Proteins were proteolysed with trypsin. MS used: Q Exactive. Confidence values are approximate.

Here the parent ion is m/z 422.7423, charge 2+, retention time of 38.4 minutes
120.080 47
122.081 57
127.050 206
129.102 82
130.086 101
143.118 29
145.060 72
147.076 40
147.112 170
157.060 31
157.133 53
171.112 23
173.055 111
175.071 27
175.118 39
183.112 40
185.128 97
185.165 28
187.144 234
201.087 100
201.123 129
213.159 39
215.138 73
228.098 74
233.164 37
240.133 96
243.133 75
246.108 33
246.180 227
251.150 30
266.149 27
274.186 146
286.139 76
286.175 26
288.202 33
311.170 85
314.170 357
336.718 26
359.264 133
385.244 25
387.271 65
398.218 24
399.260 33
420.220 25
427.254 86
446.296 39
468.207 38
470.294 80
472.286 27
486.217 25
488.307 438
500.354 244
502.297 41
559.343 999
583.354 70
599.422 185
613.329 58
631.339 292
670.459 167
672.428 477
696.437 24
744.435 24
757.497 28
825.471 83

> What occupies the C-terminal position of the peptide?
Lysine (K).

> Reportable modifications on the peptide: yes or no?
No, none to report.

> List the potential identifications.
GDLAEIVK - 0.99

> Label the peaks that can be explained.
147.112 y1, 246.180 y2, 359.264 y3, 488.307 y4, 559.343 y5, 672.428 y6, 336.718 y6^2, 173.055 b2, 286.139 b3, 486.217 b5, 129.102 y1-H2O, 130.086 y1-NH3, 470.294 y4-H2O, 468.207 b5-H2O, 145.060 a2, 157.133 internal LA-CO, 185.128 internal LA, 185.165 internal IV-CO, 201.087 internal AE, 213.159 internal IV, 215.138 internal EI-CO, 243.133 internal EI, 314.170 internal LAE, 427.254 internal LAEI

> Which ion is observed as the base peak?
The peak at m/z 559.343 is the ion y5, which here means the last 5 residues (AEIVK), charge 1+.

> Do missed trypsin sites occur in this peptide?
None.